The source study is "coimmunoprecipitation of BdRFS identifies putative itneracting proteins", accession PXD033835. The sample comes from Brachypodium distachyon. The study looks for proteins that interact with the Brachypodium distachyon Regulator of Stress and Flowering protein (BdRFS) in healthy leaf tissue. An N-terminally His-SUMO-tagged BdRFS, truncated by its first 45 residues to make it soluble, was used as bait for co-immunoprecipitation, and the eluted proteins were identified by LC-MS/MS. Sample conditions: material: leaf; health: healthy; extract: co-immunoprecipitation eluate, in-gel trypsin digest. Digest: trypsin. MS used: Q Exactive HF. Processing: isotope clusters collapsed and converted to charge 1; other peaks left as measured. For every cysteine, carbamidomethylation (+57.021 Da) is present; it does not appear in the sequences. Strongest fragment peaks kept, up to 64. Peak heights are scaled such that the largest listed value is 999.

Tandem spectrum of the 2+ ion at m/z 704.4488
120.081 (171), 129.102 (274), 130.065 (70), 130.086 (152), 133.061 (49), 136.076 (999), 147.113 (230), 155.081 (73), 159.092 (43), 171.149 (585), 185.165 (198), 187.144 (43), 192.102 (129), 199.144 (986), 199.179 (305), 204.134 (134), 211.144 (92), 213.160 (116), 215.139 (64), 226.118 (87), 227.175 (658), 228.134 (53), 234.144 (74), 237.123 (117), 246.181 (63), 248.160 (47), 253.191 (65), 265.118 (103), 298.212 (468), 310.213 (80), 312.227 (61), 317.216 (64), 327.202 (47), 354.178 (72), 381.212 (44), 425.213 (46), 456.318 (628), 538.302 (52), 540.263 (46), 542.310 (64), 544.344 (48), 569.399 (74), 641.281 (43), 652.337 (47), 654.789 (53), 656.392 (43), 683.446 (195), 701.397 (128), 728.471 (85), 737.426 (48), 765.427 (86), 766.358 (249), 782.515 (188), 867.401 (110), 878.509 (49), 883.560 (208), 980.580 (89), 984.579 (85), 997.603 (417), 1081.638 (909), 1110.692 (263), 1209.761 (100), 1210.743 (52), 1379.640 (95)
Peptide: VVVLNTVNLPLVK [99%]
Formula: C66H118N16O17 | Theoretical neutral mass: 1406.8861 Da | Precursor mass error: -2.2 ppm | Explained intensity: 49% | Protein match: Cupin type-1 domain-containing protein (LOC100823576, I1HMD5) | Measured neutral mass: 1406.883 Da
Matched peaks: [(129.102, "y1-H2O"), (130.086, "y1-NH3"), (147.113, "y1"), (171.149, "a2"), (185.165, "internal VL-CO"), (199.144, "b2"), (211.144, "internal LP"), (213.160, "internal VL"), (228.134, "internal LN"), (246.181, "y2"), (298.212, "b3"), (310.213, "internal PLV"), (312.227, "internal VVL"), (327.202, "internal VLN"), (456.318, "y4"), (569.399, "y5"), (683.446, "y6"), (782.515, "y7"), (883.560, "y8"), (980.580, "y9-NH3"), (997.603, "y9"), (1110.692, "y10"), (1209.761, "y11")]